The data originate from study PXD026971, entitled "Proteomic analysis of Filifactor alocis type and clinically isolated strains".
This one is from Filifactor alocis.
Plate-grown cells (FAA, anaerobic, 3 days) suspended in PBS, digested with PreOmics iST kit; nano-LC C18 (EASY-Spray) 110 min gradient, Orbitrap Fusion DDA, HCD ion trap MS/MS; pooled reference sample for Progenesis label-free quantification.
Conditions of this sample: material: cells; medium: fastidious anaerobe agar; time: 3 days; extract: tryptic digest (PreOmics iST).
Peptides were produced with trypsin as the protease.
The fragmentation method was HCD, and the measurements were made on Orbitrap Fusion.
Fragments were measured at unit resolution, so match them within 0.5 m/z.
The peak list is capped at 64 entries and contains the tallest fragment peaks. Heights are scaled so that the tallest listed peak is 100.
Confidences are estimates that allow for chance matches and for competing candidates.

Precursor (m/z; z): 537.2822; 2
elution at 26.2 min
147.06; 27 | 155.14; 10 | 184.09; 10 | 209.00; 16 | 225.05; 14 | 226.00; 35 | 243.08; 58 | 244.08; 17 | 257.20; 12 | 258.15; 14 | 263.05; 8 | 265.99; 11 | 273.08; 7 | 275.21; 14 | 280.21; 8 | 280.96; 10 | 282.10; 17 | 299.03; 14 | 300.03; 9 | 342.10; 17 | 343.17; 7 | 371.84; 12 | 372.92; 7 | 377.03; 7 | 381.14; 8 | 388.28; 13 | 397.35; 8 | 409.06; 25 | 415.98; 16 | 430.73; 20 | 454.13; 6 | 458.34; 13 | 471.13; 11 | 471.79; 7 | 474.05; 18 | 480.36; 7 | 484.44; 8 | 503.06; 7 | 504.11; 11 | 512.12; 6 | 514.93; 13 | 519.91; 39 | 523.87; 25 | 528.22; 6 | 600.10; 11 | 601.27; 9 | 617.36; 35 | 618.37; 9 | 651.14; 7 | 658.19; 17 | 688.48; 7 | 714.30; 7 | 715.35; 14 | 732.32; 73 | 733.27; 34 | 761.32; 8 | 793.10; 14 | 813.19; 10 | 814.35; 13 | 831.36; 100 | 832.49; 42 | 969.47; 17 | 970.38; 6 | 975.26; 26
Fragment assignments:
y1: 147.06
y2: 275.21
y3: 388.28
y5: 617.36
y6: 732.32
y7: 831.36
y8^2+: 480.36
b2: 243.08
b3: 342.10
y2-H2O: 257.20
y2-NH3: 258.15
y6-H2O: 714.30
y6-NH3: 715.35
y7-NH3: 814.35
b2-H2O: 225.05
b2-NH3: 226.00
p-H2O^2+: 528.22
y5 iso1: 618.37
y6 iso1: 733.27
y7 iso1: 832.49
Peptide: NQVDTQLQK
Probability: 99%
Modified residues: none
Molecular formula: C44H76N14O17
Calculated mass: 1072.5513 Da
Precursor error: -1.3 ppm
Share of listed intensity explained: 50%
Bonds covered: 7 of 8
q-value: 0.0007
Protein: Peptidase, S41 family (HMPREF0389_00522, D6GSG4)
Residues: 380-388
Species: Filifactor alocis
Observed mass: 1072.550 Da
Residues whose order the peaks leave open: T5-Q6